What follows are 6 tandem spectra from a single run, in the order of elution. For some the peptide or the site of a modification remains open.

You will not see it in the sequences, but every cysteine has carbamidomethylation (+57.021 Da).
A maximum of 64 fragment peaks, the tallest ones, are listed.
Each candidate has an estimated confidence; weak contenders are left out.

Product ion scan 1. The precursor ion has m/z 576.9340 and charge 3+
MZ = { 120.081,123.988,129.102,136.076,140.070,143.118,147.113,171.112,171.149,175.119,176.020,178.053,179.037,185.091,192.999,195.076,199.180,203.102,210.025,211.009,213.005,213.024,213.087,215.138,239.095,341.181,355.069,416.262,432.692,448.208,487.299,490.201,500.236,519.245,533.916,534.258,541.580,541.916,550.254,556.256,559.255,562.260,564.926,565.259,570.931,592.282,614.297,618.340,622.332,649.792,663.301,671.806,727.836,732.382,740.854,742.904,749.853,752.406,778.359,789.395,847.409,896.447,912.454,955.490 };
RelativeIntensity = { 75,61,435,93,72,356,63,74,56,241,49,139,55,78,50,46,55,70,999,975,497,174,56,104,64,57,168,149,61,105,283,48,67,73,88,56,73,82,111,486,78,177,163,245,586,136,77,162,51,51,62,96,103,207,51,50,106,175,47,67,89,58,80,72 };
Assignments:
175.119	y1
203.102	a2
213.087	b2-H2O
416.262	y3
432.692	b8-H2O++
487.299	y4
490.201	b9-H2O++
500.236	y13+++
570.931	parent-H2O+++
618.340	y5
663.301	y11-NH3++
671.806	y11++
732.382	y6
740.854	y13-H2O++
749.853	y13++
847.409	y7
Match: ETGVDLTKDNMALQR, carrying a calcium ion in place of two protons (+37.947 Da) at an undetermined site
Probability: 90%

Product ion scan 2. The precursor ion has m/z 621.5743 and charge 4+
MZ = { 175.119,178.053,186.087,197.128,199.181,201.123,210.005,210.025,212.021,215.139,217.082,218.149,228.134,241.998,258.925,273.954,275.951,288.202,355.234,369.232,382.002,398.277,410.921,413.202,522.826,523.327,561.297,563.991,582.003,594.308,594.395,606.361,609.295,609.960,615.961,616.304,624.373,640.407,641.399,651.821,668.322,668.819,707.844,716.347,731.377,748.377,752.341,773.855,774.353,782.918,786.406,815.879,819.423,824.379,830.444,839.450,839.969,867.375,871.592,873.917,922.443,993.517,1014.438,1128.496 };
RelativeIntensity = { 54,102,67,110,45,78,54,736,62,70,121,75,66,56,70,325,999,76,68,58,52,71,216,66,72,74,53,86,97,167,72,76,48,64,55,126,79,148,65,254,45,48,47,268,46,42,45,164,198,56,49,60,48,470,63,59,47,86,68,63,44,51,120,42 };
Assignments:
201.123	y2-NH3
215.139	a2
218.149	y2
369.232	b7++
398.277	internal-LKVG
413.202	internal-PVTD
561.297	y6
594.308	y12++
640.407	b6
651.821	y13++
716.347	y14++
773.855	y15++
774.353	y15++ 13C
824.379	y16++
873.917	y17++
922.443	y18++
Match: ELKVGIPVTDEN[+0.9840]GNRLGESANAAK
Probability: 90%
Calculated monoisotopic mass: 2482.2663 Da; Bonds covered: 9 of 23; Taxon: Homo sapiens

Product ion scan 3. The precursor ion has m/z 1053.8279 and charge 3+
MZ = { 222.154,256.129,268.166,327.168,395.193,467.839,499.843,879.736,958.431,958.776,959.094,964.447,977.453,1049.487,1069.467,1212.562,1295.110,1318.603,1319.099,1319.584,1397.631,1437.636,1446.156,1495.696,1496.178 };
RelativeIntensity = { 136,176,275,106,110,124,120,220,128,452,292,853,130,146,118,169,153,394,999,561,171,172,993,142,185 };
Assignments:
256.129	internal-PGT
268.166	b3
964.447	y28+++
1212.562	y23++
1318.603	y25++
1319.099	y25++ 13C
1397.631	y27++
1446.156	y28++
1495.696	y29++
Match: APVPGTPDSLSSGSSRDVQGTDASLDEELDR as its M+1 isotope
Probability: 60%

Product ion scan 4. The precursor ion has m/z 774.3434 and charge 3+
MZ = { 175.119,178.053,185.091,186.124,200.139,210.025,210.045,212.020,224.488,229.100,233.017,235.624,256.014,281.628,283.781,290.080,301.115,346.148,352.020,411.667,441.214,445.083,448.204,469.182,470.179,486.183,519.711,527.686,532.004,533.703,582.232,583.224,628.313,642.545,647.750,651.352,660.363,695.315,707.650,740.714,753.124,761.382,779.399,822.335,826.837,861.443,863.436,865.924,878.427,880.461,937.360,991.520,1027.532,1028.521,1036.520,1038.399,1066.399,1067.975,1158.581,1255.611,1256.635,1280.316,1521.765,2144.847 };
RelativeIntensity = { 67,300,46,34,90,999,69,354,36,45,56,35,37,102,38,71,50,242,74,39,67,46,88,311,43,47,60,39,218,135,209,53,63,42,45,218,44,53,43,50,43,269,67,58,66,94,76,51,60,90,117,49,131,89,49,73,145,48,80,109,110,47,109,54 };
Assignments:
281.628	b5++
346.148	b6++
411.667	b7++
441.214	y3
448.204	b4
469.182	b8++
533.703	b9++
582.232	b10++
628.313	y10++
647.750	b11++
651.352	y5
779.399	y6
822.335	b7
826.837	b14-H2O++
863.436	y7-NH3
880.461	y7
937.360	b8
1027.532	y8
1038.399	a9
1066.399	b9
1158.581	y9
1255.611	y10
Match: RN[-17.0265]GHNEMDEPMFTQPLMYK
Probability: 60%
Other possibilities: RNGHN[-17.0265]EMDEPMFTQPLMYK - 10%
These differ only in where the modification sits.

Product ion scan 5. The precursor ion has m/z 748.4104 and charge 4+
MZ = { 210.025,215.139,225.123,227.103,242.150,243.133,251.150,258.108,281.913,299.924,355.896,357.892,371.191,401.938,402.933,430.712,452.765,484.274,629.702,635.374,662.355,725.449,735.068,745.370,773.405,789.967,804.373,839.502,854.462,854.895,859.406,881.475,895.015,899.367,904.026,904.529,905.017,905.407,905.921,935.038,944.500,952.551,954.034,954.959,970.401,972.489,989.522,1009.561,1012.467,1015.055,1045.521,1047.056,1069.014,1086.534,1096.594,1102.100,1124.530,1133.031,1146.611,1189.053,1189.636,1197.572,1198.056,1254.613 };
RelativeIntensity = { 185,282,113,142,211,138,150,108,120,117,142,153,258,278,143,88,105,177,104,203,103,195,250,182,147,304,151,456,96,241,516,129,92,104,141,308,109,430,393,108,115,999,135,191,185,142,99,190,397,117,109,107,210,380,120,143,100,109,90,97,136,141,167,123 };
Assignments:
635.374	y17+++
725.449	y13++
745.370	b7
789.967	y14++
839.502	y15++
859.406	b8
895.015	y16-H2O++
904.026	y16++
904.529	y16++ 13C
944.500	a9
952.551	y17++
972.489	b9
1009.561	y18++
1086.534	b10
Match: AIRESGMNLNPEVEGTLIRVPIPQVTR as its M+1 isotope
Probability: 90%
Calculated monoisotopic mass: 2988.6179 Da; Bonds covered: 8 of 26; Taxon: Homo sapiens

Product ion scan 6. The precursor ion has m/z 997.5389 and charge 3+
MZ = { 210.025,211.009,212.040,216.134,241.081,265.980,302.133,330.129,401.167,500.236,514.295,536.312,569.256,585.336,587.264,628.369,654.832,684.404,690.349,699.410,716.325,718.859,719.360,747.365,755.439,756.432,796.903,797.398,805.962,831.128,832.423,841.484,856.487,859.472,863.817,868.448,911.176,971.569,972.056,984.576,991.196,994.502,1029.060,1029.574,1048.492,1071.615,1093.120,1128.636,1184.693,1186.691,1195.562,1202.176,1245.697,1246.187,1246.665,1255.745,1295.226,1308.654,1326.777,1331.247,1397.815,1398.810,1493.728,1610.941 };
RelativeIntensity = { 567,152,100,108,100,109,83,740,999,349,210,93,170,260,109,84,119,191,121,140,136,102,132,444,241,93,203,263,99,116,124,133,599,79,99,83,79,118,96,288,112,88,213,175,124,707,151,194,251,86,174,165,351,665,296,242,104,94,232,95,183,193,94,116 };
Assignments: none
Match: unassigned

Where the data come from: Species listed for the study: Homo sapiens and Mus musculus. Proteins were cut into peptides with trypsin. Instrument used: Q Exactive.